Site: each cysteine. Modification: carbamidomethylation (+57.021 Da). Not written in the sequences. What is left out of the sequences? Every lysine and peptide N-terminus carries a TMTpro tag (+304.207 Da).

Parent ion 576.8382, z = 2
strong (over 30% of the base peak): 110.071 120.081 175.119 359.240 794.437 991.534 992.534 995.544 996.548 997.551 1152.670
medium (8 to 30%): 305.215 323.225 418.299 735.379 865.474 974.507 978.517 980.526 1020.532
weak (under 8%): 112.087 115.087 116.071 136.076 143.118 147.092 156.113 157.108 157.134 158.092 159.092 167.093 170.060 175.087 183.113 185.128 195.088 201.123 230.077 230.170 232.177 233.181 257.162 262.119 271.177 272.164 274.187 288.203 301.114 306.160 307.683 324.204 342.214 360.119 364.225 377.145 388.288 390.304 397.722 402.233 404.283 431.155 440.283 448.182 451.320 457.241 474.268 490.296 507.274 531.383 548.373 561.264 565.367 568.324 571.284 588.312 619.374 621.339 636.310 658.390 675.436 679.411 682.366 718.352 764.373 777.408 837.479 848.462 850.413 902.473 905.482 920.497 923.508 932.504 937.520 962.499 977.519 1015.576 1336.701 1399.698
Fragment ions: y1 175.119, y2 288.203, y3 359.240, y4 474.268, y5 588.312, y6 735.379, b1 418.299, b2 565.367, b3 679.411, b4 794.437, b5 865.474, y1-H2O 157.108, y1-NH3 158.092, y2-NH3 271.177, y3-NH3 342.214, y4-NH3 457.241, y5-NH3 571.284, y6-NH3 718.352, b4-NH3 777.408, a1 390.304, a5 837.479, p-NH3++ 568.324, p 1152.670, internal NDA 301.114, internal FND 377.145, internal FNDA 448.182, Imm-R-NH3 112.087, Imm-F 120.081, intact tag 305.215
Possible sequences:
1) LFNDAIR, probability 99%
Modifications: only the fixed ones
Bonds covered: 6 of 6
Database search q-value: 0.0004
From protein: RAB, member of RAS oncogene family like 2 (Rabl2, A0A0G2QC52)
Order not fixed by the main ion series: none

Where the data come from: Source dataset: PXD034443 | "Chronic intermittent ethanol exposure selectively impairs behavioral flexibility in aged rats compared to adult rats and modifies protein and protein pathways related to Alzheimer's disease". In terms of species, the sample is from Rattus norvegicus. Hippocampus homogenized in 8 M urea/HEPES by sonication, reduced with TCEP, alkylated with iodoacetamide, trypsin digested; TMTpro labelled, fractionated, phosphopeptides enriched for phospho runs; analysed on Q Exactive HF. Experimental condition: material: hippocampus; time: young adult (8 weeks old at start); tmt mix: ethanol gavage and water gavage rats; fraction: 9. Digestion was done with trypsin. The experiment used Q Exactive HF as its mass spectrometer.